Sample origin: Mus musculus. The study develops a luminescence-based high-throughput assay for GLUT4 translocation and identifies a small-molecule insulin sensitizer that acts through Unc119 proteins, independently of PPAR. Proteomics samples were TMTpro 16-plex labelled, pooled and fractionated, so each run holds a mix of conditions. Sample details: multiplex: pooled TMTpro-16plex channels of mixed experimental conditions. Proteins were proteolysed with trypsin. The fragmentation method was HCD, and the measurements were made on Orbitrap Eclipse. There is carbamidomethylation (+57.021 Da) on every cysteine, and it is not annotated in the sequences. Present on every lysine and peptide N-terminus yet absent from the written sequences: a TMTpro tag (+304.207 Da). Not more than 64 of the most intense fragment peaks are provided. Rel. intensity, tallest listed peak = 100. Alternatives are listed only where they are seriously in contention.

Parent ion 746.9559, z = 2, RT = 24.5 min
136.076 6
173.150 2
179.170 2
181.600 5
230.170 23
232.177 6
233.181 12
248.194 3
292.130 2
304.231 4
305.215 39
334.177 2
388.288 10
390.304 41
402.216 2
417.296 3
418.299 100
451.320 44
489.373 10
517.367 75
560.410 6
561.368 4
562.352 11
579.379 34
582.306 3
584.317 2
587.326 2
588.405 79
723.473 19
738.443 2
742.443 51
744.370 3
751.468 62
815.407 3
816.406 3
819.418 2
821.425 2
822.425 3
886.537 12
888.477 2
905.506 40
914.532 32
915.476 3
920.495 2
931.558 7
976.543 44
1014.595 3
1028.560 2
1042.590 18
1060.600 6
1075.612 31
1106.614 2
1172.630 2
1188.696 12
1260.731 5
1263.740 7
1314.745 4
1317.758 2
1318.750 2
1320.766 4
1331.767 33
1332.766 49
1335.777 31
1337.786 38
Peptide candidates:
1. LVAYYQK | near certain
Calculated mass: 1491.8946 Da
Intensity explained: 71%
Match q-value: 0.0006
Neutral mass: 1491.897 Da
Termini: one end was not made by the enzyme
Residues whose order the peaks leave open: none
Peak identities: 136.076 is imm. Y, 292.130 is YQ internal, 305.215 is tag ion, 334.177 is VAY internal, 390.304 is a1, 418.299 is b1, 451.320 is y1, 489.373 is a2, 517.367 is b2, 560.410 is a3, 561.368 is y2-H2O, 562.352 is y2-NH3, 579.379 is y2, 588.405 is b3, 723.473 is a4, 738.443 is p-NH3^2, 742.443 is y3, 751.468 is b4, 886.537 is a5, 888.477 is y4-NH3, 905.506 is y4, 914.532 is b5, 976.543 is y5, 1014.595 is a6, 1042.590 is b6, 1075.612 is y6